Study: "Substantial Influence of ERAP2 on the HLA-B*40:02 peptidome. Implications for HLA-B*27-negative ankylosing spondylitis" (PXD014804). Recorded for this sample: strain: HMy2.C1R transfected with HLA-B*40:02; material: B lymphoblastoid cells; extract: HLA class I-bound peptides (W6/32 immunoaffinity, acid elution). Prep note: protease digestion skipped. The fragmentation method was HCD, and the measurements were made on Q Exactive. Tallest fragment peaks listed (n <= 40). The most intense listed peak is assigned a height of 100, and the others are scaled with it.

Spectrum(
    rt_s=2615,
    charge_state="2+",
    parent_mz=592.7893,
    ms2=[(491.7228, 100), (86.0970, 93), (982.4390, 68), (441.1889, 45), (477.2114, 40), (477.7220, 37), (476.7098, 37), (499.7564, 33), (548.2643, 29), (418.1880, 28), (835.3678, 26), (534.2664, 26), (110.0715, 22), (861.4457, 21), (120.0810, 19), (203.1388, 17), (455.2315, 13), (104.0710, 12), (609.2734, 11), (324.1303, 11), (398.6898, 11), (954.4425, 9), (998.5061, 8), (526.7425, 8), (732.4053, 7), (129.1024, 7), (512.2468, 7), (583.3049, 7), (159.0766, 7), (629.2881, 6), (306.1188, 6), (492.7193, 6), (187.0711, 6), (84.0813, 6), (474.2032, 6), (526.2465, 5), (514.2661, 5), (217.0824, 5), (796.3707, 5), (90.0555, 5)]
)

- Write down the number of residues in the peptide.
  It contains 10 residues.

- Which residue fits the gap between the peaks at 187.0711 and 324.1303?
  Observed 137.0592, residue mass 137.0589, matched to histidine (H).

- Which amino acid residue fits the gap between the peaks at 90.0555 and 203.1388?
  Observed 113.0833, residue mass 113.0841, matched to leucine or isoleucine (L/I).

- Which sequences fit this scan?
  GEHERPEFIA
Confidence in the match: 0.99
Other candidates: n/a

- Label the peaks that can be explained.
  [(491.7228, "b(8)++"), (86.0970, "immonium L/I"), (982.4390, "b(8)"), (499.7564, "y(8)++"), (548.2643, "b(9)++"), (418.1880, "b(7)++"), (835.3678, "b(7)"), (110.0715, "immonium H"), (861.4457, "y(7)"), (120.0810, "immonium F"), (203.1388, "y(2)"), (609.2734, "b(5)"), (324.1303, "b(3)"), (954.4425, "a(8)"), (998.5061, "y(8)"), (732.4053, "y(6)"), (512.2468, "int ERPE"), (159.0766, "a(2)"), (306.1188, "b(3)-H2O"), (187.0711, "b(2)"), (90.0555, "y(1)")]

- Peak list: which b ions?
  b2, b3, b5, b7, b8 and b9.

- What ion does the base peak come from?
  The peak at m/z 491.7228 is the ion b(8)++, which here means the first 8 residues (GEHERPEF), charge 2+.